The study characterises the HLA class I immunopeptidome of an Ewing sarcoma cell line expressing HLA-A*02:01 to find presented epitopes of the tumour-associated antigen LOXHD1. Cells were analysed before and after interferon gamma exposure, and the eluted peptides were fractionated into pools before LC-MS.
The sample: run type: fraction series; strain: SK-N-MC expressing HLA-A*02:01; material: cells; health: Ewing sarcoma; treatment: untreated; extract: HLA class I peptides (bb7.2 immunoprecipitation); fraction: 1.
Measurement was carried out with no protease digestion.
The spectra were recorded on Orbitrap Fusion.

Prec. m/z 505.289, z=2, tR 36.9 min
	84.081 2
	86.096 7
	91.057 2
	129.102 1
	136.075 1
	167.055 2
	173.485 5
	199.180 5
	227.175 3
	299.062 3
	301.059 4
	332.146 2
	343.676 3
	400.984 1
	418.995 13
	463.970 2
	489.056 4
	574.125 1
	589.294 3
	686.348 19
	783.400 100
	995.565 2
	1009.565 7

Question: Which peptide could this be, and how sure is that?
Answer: ILPPTRPTD
Probability correct: 0.98
Also possible: none in contention

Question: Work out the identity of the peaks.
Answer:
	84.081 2 ?
	86.096 7 immonium L/I
	91.057 2 ?
	129.102 1 ?
	136.075 1 ?
	167.055 2 ?
	173.485 5 ?
	199.180 5 a2
	227.175 3 b2
	299.062 3 ?
	301.059 4 ?
	332.146 2 y3
	343.676 3 y6^2
	400.984 1 ?
	418.995 13 ?
	463.970 2 ?
	489.056 4 ?
	574.125 1 ?
	589.294 3 y5
	686.348 19 y6
	783.400 100 y7
	995.565 2 ?
	1009.565 7 precursor

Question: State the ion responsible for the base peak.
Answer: Identity of m/z 783.400: y7 - the last 7 residues (PPTRPTD), charge 1+.

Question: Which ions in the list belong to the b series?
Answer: b2.